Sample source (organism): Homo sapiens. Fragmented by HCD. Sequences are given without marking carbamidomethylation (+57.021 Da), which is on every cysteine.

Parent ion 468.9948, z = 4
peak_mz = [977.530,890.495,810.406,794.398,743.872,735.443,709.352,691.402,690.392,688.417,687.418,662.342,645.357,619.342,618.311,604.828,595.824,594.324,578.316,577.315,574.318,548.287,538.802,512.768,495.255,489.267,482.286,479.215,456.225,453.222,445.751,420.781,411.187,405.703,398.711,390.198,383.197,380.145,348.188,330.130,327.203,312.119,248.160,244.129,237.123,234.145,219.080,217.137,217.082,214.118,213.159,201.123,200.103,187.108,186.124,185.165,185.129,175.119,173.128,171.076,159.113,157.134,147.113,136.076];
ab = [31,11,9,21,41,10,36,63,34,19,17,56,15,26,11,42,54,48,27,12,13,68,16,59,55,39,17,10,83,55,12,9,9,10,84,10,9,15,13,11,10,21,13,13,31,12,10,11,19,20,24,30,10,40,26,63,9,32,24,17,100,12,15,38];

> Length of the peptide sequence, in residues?
Number of residues: 17.

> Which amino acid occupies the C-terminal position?
Arginine (R)

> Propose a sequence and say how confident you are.
SVVTYDLALDSGRPHSR
Confidence: confident
Close rivals: -

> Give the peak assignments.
{"136.076": "imm(Y)", "157.134": "int(LA-CO)", "159.113": "a2", "173.128": "int(VT-CO)", "175.119": "y1", "185.129": "int(LA)", "187.108": "b2", "201.123": "int(VT)", "380.145": "int(TYD)", "390.198": "y7-NH3(2+)", "398.711": "y7(2+)", "456.225": "y8(2+)", "479.215": "int(VTYD)", "512.768": "y9(2+)", "548.287": "y10(2+)", "595.824": "y11-H2O(2+)", "604.828": "y11(2+)", "662.342": "y12(2+)", "743.872": "y13(2+)", "794.398": "y14(2+)"}